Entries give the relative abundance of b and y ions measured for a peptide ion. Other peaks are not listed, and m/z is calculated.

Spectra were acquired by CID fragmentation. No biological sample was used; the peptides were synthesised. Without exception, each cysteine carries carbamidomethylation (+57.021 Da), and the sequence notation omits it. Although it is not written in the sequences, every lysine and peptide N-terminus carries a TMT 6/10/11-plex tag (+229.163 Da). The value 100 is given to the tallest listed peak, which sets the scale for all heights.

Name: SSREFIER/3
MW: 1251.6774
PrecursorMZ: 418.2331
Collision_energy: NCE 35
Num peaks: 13
175.119 26 y1
209.126 1 y3²⁺
280.671 15 b3²⁺
282.661 2 y4²⁺
304.162 10 y2
317.202 4 b1
345.193 12 b4²⁺
404.234 13 b2
468.749 3 y7²⁺
475.269 23 b6²⁺
539.790 100 b7²⁺
564.314 18 y4
693.357 7 y5

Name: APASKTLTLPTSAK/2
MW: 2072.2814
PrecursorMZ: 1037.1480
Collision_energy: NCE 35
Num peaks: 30
376.276 9 y1
447.313 2 y2
469.297 1 b3
534.345 6 y3
564.363 1 b7²⁺
614.887 3 b8²⁺
635.393 2 y4
671.429 5 b9²⁺
732.445 52 y5
759.487 2 y10²⁺
770.479 2 b11²⁺
803.003 4 y11²⁺
813.995 5 b12²⁺
845.529 10 y6
849.514 1 b13²⁺
887.048 100 y13²⁺
913.587 13 b5
946.577 11 y7
1014.635 22 b6
1059.661 5 y8
1127.719 8 b7
1160.709 8 y9
1228.767 18 b8
1341.851 26 b9
1517.967 1 y10
1539.951 4 b11
1604.999 4 y11
1626.983 3 b12
1698.020 6 b13
1773.089 14 y13

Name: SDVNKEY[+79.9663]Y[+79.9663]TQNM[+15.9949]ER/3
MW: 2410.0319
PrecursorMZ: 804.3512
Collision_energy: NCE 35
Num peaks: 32
283.124 3 y4²⁺
304.162 9 y2
317.202 19 b1
347.153 2 y5²⁺
432.229 91 b2
451.197 10 y3
501.803 47 b5²⁺
519.192 6 y7²⁺
531.298 29 b3
565.240 14 y4
566.324 69 b6²⁺
640.706 6 y8²⁺
645.341 26 b4
687.839 48 b7²⁺
693.298 19 y5
705.228 12 y9²⁺
794.346 52 y6
809.354 9 b8²⁺
859.878 14 b9²⁺
883.857 36 y10²⁺
923.907 32 b10²⁺
940.878 60 y11²⁺
980.928 73 b11²⁺
990.412 100 y12²⁺
1002.598 7 b5
1037.376 26 y7
1047.926 29 y13²⁺
1054.446 28 b12²⁺
1118.967 28 b13²⁺
1131.641 4 b6
1280.405 11 y8
1374.671 4 b7

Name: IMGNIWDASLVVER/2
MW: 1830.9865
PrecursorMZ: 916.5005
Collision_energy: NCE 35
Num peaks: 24
343.254 17 b1
403.230 3 y3
474.295 10 b2
502.298 3 y4
531.316 6 b3
615.382 3 y5
645.359 21 b4
702.414 5 y6
758.443 32 b5
773.452 100 y7
888.479 26 y8
944.523 9 b6
1059.549 84 b7
1074.558 32 y9
1130.587 8 b8
1187.642 10 y10
1217.619 6 b9
1301.685 7 y11
1330.703 6 b10
1358.706 24 y12
1429.771 9 b11
1489.747 46 y13
1528.839 5 b12
1657.882 10 b13